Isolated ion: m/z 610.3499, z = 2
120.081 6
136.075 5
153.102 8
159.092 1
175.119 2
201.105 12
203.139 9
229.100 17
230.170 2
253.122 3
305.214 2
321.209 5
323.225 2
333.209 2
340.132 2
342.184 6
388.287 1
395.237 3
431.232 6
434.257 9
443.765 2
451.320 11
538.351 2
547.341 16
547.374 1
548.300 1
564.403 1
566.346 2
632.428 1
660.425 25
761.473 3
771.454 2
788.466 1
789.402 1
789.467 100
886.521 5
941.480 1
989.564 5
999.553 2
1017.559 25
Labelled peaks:
203.14	y2 +LA
431.23	y4 +PM
434.26	b1 +[TMTpro]-E
547.34	b2 +L
660.43	b3 +L
789.47	b4 +E
886.52	b5 +P
1017.56	b6 +M
771.45	b4-H2O
999.55	b6-H2O
632.43	a3
761.47	a4
989.56	a6
201.11	internal-PM-CO
229.10	internal-PM
342.18	internal-PML
305.21	whole tag
Proposed peptide: [TMTpro]-ELLEPMLA - firm
Mods: a TMTpro tag on the N-terminus
Elemental formula: C49[13C]7H95N9[15N]2O16S
Calculated mass: 1218.6855 Da
Error: -0.2 ppm
Share of listed intensity explained: 79%
Cleavages seen: 6 of 7
Protein match: Serine/threonine-protein kinase mTOR (Mtor, Q9JLN9)
Position in protein: 503-510
Measured neutral mass: 1218.685 Da
Specificity: one end was not made by the enzyme

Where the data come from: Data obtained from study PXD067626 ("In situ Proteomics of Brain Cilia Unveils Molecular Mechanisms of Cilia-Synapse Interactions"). The sample originates from Mus musculus. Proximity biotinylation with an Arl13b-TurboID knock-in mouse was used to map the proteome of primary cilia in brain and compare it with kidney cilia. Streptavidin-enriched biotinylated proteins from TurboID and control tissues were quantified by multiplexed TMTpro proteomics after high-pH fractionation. The sample: extract: streptavidin-enriched biotinylated proteins; fraction: fraction 3. Digestion was done with trypsin. The fragments were produced by HCD.